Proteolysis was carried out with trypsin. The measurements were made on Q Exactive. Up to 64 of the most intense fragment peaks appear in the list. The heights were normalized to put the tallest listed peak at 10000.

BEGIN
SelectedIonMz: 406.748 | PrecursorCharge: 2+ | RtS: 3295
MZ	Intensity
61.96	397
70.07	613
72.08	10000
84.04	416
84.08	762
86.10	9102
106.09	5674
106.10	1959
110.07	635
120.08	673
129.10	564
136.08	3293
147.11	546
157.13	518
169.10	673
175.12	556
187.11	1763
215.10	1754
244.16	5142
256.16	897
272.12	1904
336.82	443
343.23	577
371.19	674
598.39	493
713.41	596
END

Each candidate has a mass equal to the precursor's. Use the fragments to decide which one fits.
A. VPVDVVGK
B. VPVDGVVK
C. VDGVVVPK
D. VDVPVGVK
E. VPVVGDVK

VDGVVVPK, option C.

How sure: confident, 99%
Identified fragments: {"y1": 147.11, "y2": 244.16, "y3": 343.23, "y6": 598.39, "b2": 215.10, "b3": 272.12, "b4": 371.19, "y1-H2O": 129.10, "a2": 187.11, "internal GVV": 256.16, "immonium P": 70.07, "immonium V": 72.08, "immonium K-NH3": 84.08}